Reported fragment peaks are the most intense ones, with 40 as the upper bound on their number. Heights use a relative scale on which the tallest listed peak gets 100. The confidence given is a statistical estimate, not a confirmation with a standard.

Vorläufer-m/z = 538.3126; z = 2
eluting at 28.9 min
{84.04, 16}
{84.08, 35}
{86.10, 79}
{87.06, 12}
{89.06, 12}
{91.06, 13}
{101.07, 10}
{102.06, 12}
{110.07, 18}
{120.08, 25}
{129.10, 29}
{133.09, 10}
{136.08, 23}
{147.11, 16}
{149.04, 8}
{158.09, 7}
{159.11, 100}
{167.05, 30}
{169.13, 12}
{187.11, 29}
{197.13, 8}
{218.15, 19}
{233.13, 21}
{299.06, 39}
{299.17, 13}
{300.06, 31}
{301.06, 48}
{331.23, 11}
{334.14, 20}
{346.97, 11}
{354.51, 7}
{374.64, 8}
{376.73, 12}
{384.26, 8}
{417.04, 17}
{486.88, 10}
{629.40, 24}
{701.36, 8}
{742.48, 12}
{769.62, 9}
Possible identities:
1. SVM[Oxidation]LGAGLLAK [99%]
Modified residues: oxidation on M3
Chemical formula: C47H86N12O14S
Error: -0.1 ppm
Explained intensity: 47%
Protein's organism: Homo sapiens
Neutral mass: 1074.611 Da
Matched peaks:
- a2, 159.11
- L/I immonium, 86.10
- K-NH3 immonium, 84.08
- b2, 187.11
- y1-H2O, 129.10
- y7, 629.40
- b3, 334.14
- y2, 218.15
- y1, 147.11
- int LGAG, 299.17
- y8, 742.48
- y3, 331.23

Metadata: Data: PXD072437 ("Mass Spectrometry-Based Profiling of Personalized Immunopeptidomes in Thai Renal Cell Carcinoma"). This one is from Homo sapiens. Note that the peptides were measured with no protease digestion. Mass spectrometer: Q Exactive HF.